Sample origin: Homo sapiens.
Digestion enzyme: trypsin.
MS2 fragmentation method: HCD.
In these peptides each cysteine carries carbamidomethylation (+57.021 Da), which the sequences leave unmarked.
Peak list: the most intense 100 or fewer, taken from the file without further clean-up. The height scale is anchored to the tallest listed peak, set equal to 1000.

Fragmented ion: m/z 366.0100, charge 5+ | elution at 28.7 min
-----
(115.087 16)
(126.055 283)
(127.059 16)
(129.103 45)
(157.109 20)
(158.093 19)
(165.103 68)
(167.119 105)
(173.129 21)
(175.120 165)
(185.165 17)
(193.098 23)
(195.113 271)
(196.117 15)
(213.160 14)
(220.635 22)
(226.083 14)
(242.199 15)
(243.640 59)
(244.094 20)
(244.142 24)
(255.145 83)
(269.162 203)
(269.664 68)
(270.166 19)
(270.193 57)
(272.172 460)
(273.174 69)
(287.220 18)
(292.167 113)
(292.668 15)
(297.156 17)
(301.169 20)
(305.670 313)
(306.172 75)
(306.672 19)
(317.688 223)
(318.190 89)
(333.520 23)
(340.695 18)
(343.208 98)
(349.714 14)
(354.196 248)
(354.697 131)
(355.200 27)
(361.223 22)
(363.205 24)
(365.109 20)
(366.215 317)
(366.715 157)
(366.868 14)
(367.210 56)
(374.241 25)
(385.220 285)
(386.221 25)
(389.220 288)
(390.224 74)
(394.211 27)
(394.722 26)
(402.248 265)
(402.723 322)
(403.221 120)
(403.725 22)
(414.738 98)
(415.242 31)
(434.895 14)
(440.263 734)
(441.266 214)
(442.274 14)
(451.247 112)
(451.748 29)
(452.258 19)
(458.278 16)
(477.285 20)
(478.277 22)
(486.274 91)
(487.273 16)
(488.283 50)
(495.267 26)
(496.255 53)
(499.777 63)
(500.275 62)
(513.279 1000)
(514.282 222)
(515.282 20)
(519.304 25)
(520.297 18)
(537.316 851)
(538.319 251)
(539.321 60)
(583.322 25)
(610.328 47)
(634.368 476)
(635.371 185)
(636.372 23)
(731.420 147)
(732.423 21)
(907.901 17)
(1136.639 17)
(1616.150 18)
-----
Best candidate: RIDQPPPPPPPPPPAPR
Reliability: fairly high
Monoisotopic mass: 1824.9999 Da | Protein match: Disabled homolog 2-interacting protein (DAB2IP, Q5VWQ8) | Location: 916-932 | Precursor neutral mass: 1825.014 Da
Labelled peaks:
y1-18 157.109
y1-17 158.093
internal-PP-28 167.119
y1 175.120
internal-PP 195.113
internal-PP+i 196.117
y4^2 220.635
a2 242.199
internal-DQ 244.094
y2-17 255.145
y5^2 269.162
y5^2+i 269.664
y5^2+2i 270.166
b2 270.193
y2 272.172
y2+i 273.174
internal-PPP 292.167
b5-17^2 297.156
b5^2 305.670
b5^2+i 306.172
b5^2+2i 306.672
y6^2 317.688
y6^2+i 318.190
y3 343.208
b6^2 354.196
b6^2+i 354.697
b6^2+2i 355.200
internal-PPPA 363.205
b3 385.220
b3+i 386.221
internal-PPPP 389.220
internal-PPPP+i 390.224
b7-17^2 394.211
b7^2 402.723
b7^2+i 403.221
b7^2+2i 403.725
y8^2 414.738
y8^2+i 415.242
y4 440.263
y4+i 441.266
y4+2i 442.274
b8^2 451.247
b8^2+i 451.748
internal-PPPPP 486.274
b4-18 495.267
b4-17 496.255
b9^2 499.777
b9^2+i 500.275
b4 513.279
b4+i 514.282
b4+2i 515.282
y5 537.316
y5+i 538.319
y5+2i 539.321
internal-PPPPPP 583.322
b5 610.328
y6 634.368
y6+i 635.371
y6+2i 636.372
y7 731.420
y7+i 732.423